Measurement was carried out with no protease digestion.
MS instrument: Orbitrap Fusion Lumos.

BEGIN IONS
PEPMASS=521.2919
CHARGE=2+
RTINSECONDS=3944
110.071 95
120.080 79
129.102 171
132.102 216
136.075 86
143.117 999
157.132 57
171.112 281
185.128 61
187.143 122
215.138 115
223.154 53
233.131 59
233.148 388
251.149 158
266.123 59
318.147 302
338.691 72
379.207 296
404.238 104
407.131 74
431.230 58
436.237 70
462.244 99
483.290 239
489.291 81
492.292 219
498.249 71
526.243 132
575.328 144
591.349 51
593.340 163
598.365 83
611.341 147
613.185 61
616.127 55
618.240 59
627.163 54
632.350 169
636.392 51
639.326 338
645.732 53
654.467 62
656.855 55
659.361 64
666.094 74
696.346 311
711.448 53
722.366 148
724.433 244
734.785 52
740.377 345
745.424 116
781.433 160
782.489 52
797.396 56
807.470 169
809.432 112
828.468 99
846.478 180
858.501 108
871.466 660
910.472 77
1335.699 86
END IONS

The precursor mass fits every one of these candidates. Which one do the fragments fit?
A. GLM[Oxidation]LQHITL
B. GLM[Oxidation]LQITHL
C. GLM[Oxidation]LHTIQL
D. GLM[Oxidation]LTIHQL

(A)
Matching the b and y ions to the spectrum gives 12 for A, 10 for B, 9 for C and 9 for D.

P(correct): 0.99
Fragment ions:
y1	132.102
y2	233.148
y4	483.290
y6	724.433
y7	871.466
y7++	436.237
b2	171.112
b3	318.147
b4	431.230
b6	696.346
b7	809.432
b8	910.472
y2-H2O	215.138
y5-H2O	593.340
y7-CH4SO	807.470
y7-CH4SO++	404.238
b6-CH4SO	632.350
b8-CH4SO	846.478
a2	143.117
a7	781.433
precursor-CH4SO++	489.291
internal HI-CO	223.154
internal HI	251.149
internal QH	266.123
internal LQH	379.207
internal LQHI	492.292
internal M[Oxidation]LQH	526.243
imm H	110.071